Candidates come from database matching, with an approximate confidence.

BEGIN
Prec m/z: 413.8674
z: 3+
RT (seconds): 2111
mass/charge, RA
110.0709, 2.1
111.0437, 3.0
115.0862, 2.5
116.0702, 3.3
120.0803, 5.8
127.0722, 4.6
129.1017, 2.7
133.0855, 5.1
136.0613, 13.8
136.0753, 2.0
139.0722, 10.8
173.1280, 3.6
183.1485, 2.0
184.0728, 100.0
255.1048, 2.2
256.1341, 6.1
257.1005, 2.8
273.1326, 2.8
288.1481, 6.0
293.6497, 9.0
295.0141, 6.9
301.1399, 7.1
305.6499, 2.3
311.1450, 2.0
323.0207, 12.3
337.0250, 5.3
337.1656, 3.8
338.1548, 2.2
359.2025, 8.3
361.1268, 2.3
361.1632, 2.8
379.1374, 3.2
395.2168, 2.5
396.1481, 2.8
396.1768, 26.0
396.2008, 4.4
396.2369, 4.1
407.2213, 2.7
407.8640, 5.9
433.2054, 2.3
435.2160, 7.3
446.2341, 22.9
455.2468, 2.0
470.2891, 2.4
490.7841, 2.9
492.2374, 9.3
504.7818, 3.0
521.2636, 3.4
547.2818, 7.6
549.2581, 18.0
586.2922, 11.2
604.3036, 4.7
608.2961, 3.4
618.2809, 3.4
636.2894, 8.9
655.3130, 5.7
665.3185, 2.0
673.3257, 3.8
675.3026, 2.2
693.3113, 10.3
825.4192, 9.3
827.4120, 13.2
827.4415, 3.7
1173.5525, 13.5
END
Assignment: RMFGGSGTSSRP (0.99)
Modified residues: none; Chemical formula: C50H82N18O17S; Error: -1.8 ppm; Bond coverage: 9 of 11; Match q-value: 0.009; Observed mass: 1238.580 Da; Cleavage: one end was not made by the enzyme
Assignments: 446.2341 y4+ | 549.2581 b5+ | 586.2922 y6-H2O+ | 693.3113 b7+ | 492.2374 b4+ | 293.6497 y6-H2O++ | 636.2894 b6+ | 359.2025 y3+ | 547.2818 y5+ | 435.2160 b3+ | 288.1481 b2+ | 407.8640 precursor-H2O+++ | 120.0803 F immonium | 604.3036 y6+ | 673.3257 y7-H2O+ | 337.1656 y7-H2O++ | 618.2809 b6-H2O+ | 608.2961 a6+ | 521.2636 a5+ | 116.0702 y1+ | 407.2213 a3+ | 675.3026 b7-H2O+ | 338.1548 b7-H2O++ | 665.3185 a7+

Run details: The sample was sourced from Mus musculus. Recorded for this sample: material: mesenchymal stromal cells; extract: H2-Kb-bound peptides (MHC class I immunoprecipitation). The proteins underwent trypsin digestion. Acquisition instrument: Orbitrap Fusion Lumos.